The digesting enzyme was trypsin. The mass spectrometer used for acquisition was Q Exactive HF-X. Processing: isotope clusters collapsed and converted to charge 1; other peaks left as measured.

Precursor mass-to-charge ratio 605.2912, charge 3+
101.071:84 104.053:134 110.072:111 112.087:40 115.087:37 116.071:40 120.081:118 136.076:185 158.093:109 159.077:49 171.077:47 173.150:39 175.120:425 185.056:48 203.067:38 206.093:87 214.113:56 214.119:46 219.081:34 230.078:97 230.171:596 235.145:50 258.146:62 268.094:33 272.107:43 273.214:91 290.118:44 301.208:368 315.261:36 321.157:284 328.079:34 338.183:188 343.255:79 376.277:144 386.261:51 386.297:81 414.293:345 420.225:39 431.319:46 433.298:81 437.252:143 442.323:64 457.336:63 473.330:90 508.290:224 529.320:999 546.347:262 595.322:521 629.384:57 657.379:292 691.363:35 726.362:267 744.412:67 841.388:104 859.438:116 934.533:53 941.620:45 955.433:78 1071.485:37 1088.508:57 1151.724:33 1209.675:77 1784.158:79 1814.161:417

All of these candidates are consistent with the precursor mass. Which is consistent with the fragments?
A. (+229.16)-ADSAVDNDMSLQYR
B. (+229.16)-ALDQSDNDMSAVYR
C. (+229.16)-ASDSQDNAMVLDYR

B, i.e. (+229.16)-ALDQSDNDMSAVYR.

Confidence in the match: high
Ion assignments: 175.120 is y1, 338.183 is y2, 437.252 is y3, 508.290 is y4, 595.322 is y5, 726.362 is y6, 841.388 is y7, 955.433 is y8, 301.208 is b1, 414.293 is b2, 529.320 is b3, 657.379 is b4, 744.412 is b5, 859.438 is b6, 1088.508 is b8, 158.093 is y1-NH3, 321.157 is y2-NH3, 420.225 is y3-NH3, 1071.485 is b8-NH3, 273.214 is a1, 386.297 is a2, 629.384 is a4, 159.077 is internal-SA, 185.056 is internal-SD-H2O, 203.067 is internal-SD, 219.081 is internal-MS, 230.078 is internal-DN, 258.146 is internal-SAV, 272.107 is internal-MSA-H2O, 290.118 is internal-MSA, 101.071 is Imm-Q, 104.053 is Imm-M, 112.087 is Imm-R-NH3, 136.076 is Imm-Y, 230.171 is whole tag